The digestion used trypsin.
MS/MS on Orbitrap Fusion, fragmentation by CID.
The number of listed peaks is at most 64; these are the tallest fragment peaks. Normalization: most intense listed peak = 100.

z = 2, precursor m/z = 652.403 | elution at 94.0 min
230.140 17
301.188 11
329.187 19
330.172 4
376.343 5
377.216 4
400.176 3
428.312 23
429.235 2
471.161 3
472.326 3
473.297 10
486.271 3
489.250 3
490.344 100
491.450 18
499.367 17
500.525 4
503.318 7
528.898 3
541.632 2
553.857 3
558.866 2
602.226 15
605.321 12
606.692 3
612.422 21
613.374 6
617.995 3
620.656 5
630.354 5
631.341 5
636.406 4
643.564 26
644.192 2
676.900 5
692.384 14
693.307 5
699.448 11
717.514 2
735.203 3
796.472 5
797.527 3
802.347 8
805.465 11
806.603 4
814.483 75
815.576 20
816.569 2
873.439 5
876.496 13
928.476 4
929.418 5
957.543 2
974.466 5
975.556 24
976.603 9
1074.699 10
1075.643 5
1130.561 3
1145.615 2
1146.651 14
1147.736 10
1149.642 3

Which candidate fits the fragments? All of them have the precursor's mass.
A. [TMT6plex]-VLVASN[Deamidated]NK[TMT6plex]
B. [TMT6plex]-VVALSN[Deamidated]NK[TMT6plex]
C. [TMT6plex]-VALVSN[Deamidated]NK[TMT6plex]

Candidate B. A count of matched b and y ions gives 5 for A, 8 for B and 5 for C.

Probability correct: 0.99
Peak assignments: y(4) = 692.384 | y(5) = 805.465 | y(6) = 876.496 | y(7) = 975.556 | b(2) = 428.312 | b(4) = 612.422 | b(5) = 699.448 | b(6) = 814.483 | y(2)-17 = 473.297 | y(7)-18 = 957.543 | b(6)-18 = 796.472